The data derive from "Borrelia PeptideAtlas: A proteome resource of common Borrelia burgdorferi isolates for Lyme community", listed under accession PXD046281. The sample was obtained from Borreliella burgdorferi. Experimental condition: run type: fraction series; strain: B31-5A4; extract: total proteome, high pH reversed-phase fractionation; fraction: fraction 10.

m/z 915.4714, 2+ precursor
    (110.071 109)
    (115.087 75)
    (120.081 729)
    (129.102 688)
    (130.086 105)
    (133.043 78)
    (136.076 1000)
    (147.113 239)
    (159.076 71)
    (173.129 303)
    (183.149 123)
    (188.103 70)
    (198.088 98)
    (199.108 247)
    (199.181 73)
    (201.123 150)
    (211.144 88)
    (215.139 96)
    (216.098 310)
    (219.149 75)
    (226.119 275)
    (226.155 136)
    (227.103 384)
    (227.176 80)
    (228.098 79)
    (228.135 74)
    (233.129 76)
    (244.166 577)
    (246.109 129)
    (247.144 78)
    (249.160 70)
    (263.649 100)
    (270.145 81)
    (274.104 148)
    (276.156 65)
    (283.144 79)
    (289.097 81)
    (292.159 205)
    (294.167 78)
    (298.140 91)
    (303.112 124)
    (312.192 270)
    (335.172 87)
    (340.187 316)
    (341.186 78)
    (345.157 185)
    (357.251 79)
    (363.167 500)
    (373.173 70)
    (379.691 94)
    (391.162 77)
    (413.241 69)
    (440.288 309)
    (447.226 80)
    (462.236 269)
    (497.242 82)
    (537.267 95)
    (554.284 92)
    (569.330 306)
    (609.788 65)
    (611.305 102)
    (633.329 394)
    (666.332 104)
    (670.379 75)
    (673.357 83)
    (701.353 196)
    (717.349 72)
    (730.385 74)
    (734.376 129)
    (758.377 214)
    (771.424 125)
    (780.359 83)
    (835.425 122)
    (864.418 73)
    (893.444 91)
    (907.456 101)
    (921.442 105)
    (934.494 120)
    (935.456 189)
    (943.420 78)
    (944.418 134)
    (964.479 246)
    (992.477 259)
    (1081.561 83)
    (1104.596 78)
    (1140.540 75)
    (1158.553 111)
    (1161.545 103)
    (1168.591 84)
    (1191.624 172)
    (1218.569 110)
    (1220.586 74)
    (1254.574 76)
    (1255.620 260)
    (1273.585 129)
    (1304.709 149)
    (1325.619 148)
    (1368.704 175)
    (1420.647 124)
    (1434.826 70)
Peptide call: NTFVISSFVTTPM(ox)LEK, high, 99%
Modifications: oxidation on M13
Chemical formula: C83H132N18O26S
Precursor error: +0.1 ppm
Share of listed intensity explained: 35%
Bonds covered: 12 of 15
Observed mass: 1828.928 Da
Matched peaks:
m/z 120.081: Imm-F
m/z 129.102: y1-H2O
m/z 363.167: b3
m/z 633.329: y5
m/z 216.098: b2
m/z 569.330: y5-CH4SO
m/z 462.236: b4
m/z 1255.620: y11
m/z 147.113: y1
m/z 345.157: b3-H2O
m/z 1368.704: y12
m/z 1191.624: y11-CH4SO
m/z 1304.709: y12-CH4SO
m/z 734.376: y6
m/z 771.424: y7-CH4SO
m/z 835.425: y7
m/z 934.494: y8
m/z 130.086: y1-NH3
m/z 198.088: b2-H2O
m/z 335.172: a3
m/z 1168.591: y10
m/z 1081.561: y9
m/z 1104.596: y10-CH4SO
m/z 670.379: y6-CH4SO
m/z 717.349: y6-NH3
m/z 188.103: a2
m/z 276.156: y2